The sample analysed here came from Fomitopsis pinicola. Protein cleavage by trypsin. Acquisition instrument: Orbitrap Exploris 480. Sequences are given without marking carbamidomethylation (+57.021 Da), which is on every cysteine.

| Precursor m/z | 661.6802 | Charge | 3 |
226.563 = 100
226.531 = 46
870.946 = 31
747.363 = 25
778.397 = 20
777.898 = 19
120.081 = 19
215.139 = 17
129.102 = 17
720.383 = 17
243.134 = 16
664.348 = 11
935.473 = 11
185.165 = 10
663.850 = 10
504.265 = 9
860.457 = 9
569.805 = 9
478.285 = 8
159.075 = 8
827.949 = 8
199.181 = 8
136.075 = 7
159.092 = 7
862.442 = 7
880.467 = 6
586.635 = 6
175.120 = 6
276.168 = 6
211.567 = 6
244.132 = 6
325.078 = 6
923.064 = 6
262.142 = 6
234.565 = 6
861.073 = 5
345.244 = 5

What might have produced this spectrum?
- IESVDLSTPLTYADRFR 99%

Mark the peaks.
{"y1+": 175.120, "y3+": 478.285, "y5+": 664.348, "y9++": 569.805, "y11++": 663.850, "y12++": 720.383, "y13++": 777.898, "y15++": 870.946, "y16++": 935.473, "b2+": 243.134, "y15-NH3++": 862.442, "a2+": 215.139, "imm(F)": 120.081, "imm(Y)": 136.075, "y13++ 13C": 778.397}

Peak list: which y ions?
y1, y3, y5, y9, y11, y12, y13, y15 and y16.

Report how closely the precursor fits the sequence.
Using the theoretical m/z of 661.6776, one obtains an error of +4.0 ppm.

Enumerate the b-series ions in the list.
b2.